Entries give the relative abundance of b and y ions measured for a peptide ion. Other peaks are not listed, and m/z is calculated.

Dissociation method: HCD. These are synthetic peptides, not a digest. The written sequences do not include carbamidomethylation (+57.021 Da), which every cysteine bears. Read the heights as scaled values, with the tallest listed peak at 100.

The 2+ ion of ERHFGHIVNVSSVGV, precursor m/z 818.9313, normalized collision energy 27
	x=118.086 y=4 "y1"
	x=175.108 y=9 "y2"
	x=274.176 y=9 "y3"
	x=286.151 y=11 "b2"
	x=361.208 y=6 "y4"
	x=439.225 y=13 "b7^2"
	x=448.240 y=13 "y5"
	x=488.759 y=19 "b8^2"
	x=545.781 y=77 "b9^2"
	x=547.309 y=9 "y6"
	x=570.278 y=13 "b4"
	x=595.315 y=100 "b10^2"
	x=627.300 y=9 "b5"
	x=638.831 y=58 "b11^2"
	x=682.347 y=77 "b12^2"
	x=731.881 y=62 "b13^2"
	x=760.392 y=94 "b14^2"
	x=764.359 y=23 "b6"
	x=877.443 y=30 "b7"
	x=976.511 y=60 "b8"
	x=1067.584 y=8 "y11"
	x=1090.554 y=21 "b9"
	x=1189.623 y=26 "b10"

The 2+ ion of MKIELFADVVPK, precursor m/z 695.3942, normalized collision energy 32
	x=147.113 y=8 "y1"
	x=244.166 y=100 "y2"
	x=260.143 y=39 "b2"
	x=343.234 y=12 "y3"
	x=373.227 y=30 "b3"
	x=442.302 y=11 "y4"
	x=474.747 y=2 "b8^2"
	x=502.269 y=9 "b4"
	x=557.329 y=4 "y5"
	x=615.353 y=9 "b5"
	x=628.366 y=12 "y6"
	x=629.874 y=15 "y11^2"
	x=762.422 y=5 "b6"
	x=775.435 y=22 "y7"
	x=833.459 y=4 "b7"
	x=888.519 y=21 "y8"
	x=948.486 y=11 "b8"
	x=1017.562 y=34 "y9"
	x=1047.554 y=14 "b9"
	x=1130.646 y=42 "y10"
	x=1146.623 y=15 "b10"
	x=1258.741 y=3 "y11"

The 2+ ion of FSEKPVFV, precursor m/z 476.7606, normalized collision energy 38
	x=118.086 y=85 "y1"
	x=235.108 y=28 "b2"
	x=265.155 y=100 "y2"
	x=364.150 y=12 "b3"
	x=364.223 y=5 "y3"
	x=461.276 y=52 "y4"
	x=492.245 y=18 "b4"
	x=589.371 y=11 "y5"
	x=688.366 y=35 "b6"
	x=805.445 y=9 "y7"

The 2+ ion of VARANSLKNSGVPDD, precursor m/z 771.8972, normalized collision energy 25
	x=327.214 y=2 "b3"
	x=346.124 y=100 "y3"
	x=445.193 y=2 "y4"
	x=477.778 y=2 "b9^2"
	x=512.294 y=2 "b5"
	x=521.294 y=2 "b10^2"
	x=589.246 y=2 "y6"
	x=599.339 y=30 "b12^2"
	x=647.865 y=6 "b13^2"
	x=703.289 y=2 "y7"
	x=705.378 y=19 "b14^2"
	x=712.410 y=9 "b7"
	x=831.384 y=3 "y8"
	x=840.505 y=8 "b8"
	x=954.548 y=3 "b9"
	x=1041.580 y=2 "b10"
	x=1197.670 y=67 "b12"

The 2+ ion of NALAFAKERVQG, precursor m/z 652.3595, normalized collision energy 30
	x=186.087 y=60 "b2"
	x=204.098 y=7 "y2"
	x=299.171 y=74 "b3"
	x=370.208 y=35 "b4"
	x=459.267 y=7 "y4"
	x=467.759 y=18 "y8^2"
	x=501.280 y=12 "b9^2"
	x=503.277 y=31 "y9^2"
	x=517.277 y=6 "b5"
	x=550.814 y=4 "b10^2"
	x=559.819 y=62 "y10^2"
	x=588.310 y=30 "y5"
	x=595.338 y=11 "y11^2"
	x=614.844 y=10 "b11^2"
	x=716.405 y=35 "y6"
	x=787.442 y=61 "y7"
	x=845.452 y=6 "b8"
	x=934.510 y=87 "y8"
	x=1001.553 y=4 "b9"
	x=1005.548 y=100 "y9"
	x=1118.632 y=17 "y10"

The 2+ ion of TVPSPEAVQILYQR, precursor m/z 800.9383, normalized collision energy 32
	x=175.119 y=5 "y1"
	x=201.123 y=11 "b2"
	x=303.178 y=5 "y2"
	x=466.241 y=20 "y3"
	x=579.325 y=21 "y4"
	x=608.838 y=100 "y10^2"
	x=652.354 y=9 "y11^2"
	x=692.409 y=21 "y5"
	x=700.880 y=22 "y12^2"
	x=820.468 y=43 "y6"
	x=919.536 y=25 "y7"
	x=990.573 y=31 "y8"
	x=1119.616 y=12 "y9"
	x=1216.668 y=42 "y10"
	x=1303.700 y=12 "y11"
	x=1400.753 y=27 "y12"

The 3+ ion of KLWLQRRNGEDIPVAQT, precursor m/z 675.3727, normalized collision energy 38
	x=120.066 y=9 "y1"
	x=248.124 y=2 "y2"
	x=641.362 y=5 "b10^2"
	x=698.876 y=100 "b11^2"
	x=755.418 y=13 "b12^2"
	x=803.944 y=9 "b13^2"
	x=853.478 y=10 "b14^2"
	x=888.997 y=4 "b15^2"
	x=953.026 y=1 "b16^2"

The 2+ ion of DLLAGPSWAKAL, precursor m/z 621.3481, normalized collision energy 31
	x=132.102 y=7 "y1"
	x=203.139 y=9 "y2"
	x=229.118 y=100 "b2"
	x=331.234 y=22 "y3"
	x=342.202 y=54 "b3"
	x=386.721 y=8 "y7^2"
	x=402.271 y=16 "y4"
	x=413.239 y=8 "b4"
	x=415.232 y=9 "y8^2"
	x=450.751 y=2 "y9^2"
	x=470.261 y=4 "b5"
	x=507.293 y=3 "y10^2"
	x=588.350 y=8 "y5"
	x=675.382 y=5 "y6"
	x=772.435 y=24 "y7"
	x=829.457 y=63 "y8"
	x=840.425 y=1 "b8"
	x=900.494 y=63 "y9"
	x=911.462 y=2 "b9"
	x=1013.578 y=16 "y10"
	x=1110.594 y=4 "b11"